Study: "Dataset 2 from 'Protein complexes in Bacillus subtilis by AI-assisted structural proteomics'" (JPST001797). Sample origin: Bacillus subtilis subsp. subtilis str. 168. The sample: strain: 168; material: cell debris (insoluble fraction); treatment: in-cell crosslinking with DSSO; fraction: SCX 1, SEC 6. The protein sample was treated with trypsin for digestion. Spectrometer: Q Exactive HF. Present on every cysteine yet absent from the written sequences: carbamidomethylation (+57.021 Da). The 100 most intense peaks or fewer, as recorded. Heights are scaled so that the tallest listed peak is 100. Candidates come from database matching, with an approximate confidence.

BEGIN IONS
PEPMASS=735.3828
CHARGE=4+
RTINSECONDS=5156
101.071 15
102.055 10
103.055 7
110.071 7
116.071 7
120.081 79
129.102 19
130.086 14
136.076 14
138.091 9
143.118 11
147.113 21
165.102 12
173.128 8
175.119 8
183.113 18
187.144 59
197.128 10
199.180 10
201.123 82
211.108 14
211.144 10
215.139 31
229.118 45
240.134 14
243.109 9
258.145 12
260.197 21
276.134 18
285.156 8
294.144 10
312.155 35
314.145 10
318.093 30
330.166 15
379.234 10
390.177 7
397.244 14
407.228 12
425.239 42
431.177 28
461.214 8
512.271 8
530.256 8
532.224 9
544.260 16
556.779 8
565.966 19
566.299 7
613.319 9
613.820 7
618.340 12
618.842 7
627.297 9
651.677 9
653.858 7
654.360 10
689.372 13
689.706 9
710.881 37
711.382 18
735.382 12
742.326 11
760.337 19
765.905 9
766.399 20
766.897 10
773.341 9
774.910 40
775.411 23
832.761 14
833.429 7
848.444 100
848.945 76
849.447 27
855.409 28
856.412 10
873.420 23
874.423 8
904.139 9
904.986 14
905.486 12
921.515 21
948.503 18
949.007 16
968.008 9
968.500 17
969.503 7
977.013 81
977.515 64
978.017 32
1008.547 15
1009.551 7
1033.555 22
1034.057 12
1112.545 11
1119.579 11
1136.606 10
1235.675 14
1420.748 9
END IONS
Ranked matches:
1. EVTISDDLIGSLFQNAVQSPAHQVEIK, 0.99
PTMs: none; Elemental formula: C129H208N34O44; Calculated monoisotopic mass: 2937.5084 Da; Error: -2.1 ppm; Explained intensity: 88%; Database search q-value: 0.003; Protein match: ECF RNA polymerase sigma factor SigM (sigM, O07582); Organism: Bacillus subtilis; Order not fixed by the main ion series: E1-V2, S5-D7, P20-E25
Explained peaks:
Imm-Q: 101.071
a1: 102.055
Imm-H: 110.071
Imm-F: 120.081
y1-18: 129.102
y1-17: 130.086
y1: 147.113
internal-TI-28: 187.144
internal-TI-18: 197.128
a2: 201.123
b2-18: 211.108
internal-TI: 215.139
b2: 229.118
internal-IGS-18: 240.134
internal-QN: 243.109
internal-IGS: 258.145
y2: 260.197
internal-FQ: 276.134
internal-NAV: 285.156
b3-18: 312.155
internal-QNA: 314.145
internal-SDD: 318.093
b3: 330.166
internal-FQN: 390.177
b4-18: 425.239
internal-ISDD: 431.177
internal-FQNA: 461.214
b5-18: 512.271
y15^3+: 565.966
y15^3+ isotope: 566.299
y11^2+: 618.340
y11^2+ isotope: 618.842
b6-18: 627.297
y18^3+: 651.677
y12^2+: 653.858
y12^2+ isotope: 654.360
y19^3+: 689.372
y19^3+ isotope: 689.706
y13^2+: 710.881
y13^2+ isotope: 711.382
precursor^4+: 735.382
b7-18: 742.326
b7: 760.337
y14-18^2+: 765.905
y14-17^2+: 766.399
y14-17^2+ isotope: 766.897
y14^2+: 774.910
y14^2+ isotope: 775.411
y23^3+: 832.761
y15^2+: 848.444
y15^2+ isotope: 848.945
y15^2+ 2nd isotope: 849.447
b8-18: 855.409
b8-18 isotope: 856.412
b8: 873.420
b8 isotope: 874.423
y25^3+: 904.139
y16^2+: 904.986
y16^2+ isotope: 905.486
y8: 921.515
y17^2+: 948.503
y17^2+ isotope: 949.007
y18-18^2+: 968.008
b9-18: 968.500
b9-18 isotope: 969.503
y18^2+: 977.013
y18^2+ isotope: 977.515
y18^2+ 2nd isotope: 978.017
y9: 1008.547
y9 isotope: 1009.551
y19^2+: 1033.555
y19^2+ isotope: 1034.057
b11-18: 1112.545
y10-17: 1119.579
y10: 1136.606
y11: 1235.675
y13: 1420.748